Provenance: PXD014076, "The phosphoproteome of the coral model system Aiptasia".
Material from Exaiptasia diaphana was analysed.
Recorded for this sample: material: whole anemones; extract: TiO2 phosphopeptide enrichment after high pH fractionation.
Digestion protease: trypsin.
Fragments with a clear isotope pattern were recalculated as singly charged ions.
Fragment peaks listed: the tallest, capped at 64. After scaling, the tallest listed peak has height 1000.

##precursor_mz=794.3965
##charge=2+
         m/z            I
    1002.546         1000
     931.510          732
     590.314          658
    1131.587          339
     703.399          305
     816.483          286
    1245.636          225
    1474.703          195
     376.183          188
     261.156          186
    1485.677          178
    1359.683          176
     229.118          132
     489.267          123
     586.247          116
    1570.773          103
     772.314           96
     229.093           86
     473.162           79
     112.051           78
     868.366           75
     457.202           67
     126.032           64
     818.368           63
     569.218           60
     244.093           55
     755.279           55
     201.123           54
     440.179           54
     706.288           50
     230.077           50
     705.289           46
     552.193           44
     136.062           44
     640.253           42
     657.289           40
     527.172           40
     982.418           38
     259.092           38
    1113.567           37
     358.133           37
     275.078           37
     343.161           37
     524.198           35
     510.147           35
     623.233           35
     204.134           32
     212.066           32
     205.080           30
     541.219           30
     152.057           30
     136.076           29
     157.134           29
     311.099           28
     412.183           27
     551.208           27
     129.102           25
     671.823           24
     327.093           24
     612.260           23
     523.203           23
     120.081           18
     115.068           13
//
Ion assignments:
  204.13 y2
  261.16 y3
  376.18 y4
  489.27 y5
  590.31 y6
  703.40 y7
  816.48 y8
  931.51 y9
  1002.55 y10
  1131.59 y11
  1245.64 y12
  1359.68 y13
  1474.70 y14
  229.12 b2
  343.16 b3
  457.20 b4
  586.25 b5
  657.29 b6
  772.31 b7
  129.10 y1-H2O
  671.82 y13-NH3^2
  440.18 b4-NH3
  569.22 b5-NH3
  640.25 b6-NH3
  755.28 b7-NH3
  868.37 b8-NH3
  201.12 a2
  229.09 int. NN
  230.08 int. DN
  244.09 int. NE
  358.13 int. NNE
  473.16 int. DNNE
Match: IDNNEADLITLDGGK 0.99
Calculated mass: 1586.7788 Da; Explained intensity: 81%; Cleavages seen: 13 of 14; Observed mass: 1586.778 Da